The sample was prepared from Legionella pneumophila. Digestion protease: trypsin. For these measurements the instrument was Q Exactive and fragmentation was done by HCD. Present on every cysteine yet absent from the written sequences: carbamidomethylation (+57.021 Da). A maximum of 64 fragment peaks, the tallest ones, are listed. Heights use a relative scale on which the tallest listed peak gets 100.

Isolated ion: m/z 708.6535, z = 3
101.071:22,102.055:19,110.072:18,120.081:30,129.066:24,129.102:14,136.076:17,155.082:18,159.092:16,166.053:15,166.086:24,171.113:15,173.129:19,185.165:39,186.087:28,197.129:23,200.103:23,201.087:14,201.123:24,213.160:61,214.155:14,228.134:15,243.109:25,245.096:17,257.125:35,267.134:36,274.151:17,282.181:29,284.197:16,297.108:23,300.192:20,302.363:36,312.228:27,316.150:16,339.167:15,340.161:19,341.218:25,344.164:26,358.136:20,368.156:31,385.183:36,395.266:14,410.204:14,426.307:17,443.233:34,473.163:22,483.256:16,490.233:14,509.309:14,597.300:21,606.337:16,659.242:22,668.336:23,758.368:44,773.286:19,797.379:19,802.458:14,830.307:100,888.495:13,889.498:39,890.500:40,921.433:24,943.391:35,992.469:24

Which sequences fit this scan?
GAAGQPGGTGINAEIGNWDDHS (almost certain, 99%)

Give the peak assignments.
m/z 101.071: a2
m/z 102.055: E immonium
m/z 110.072: H immonium
m/z 129.066: b2
m/z 159.092: W immonium
m/z 200.103: b3
m/z 243.109: y2
m/z 257.125: b4
m/z 340.161: int GQPG
m/z 358.136: y3
m/z 368.156: b5-NH3
m/z 385.183: b5
m/z 473.163: y4
m/z 483.256: int PGGTGI
m/z 659.242: y5
m/z 773.286: y6
m/z 830.307: y7
m/z 943.391: y8

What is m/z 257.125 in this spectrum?
m/z 257.125 is b4: the first 4 residues (GAAG), charge 1+.

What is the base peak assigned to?
You are looking at y7 at m/z 830.307, which corresponds to the last 7 residues (GNWDDHS), charge 1+.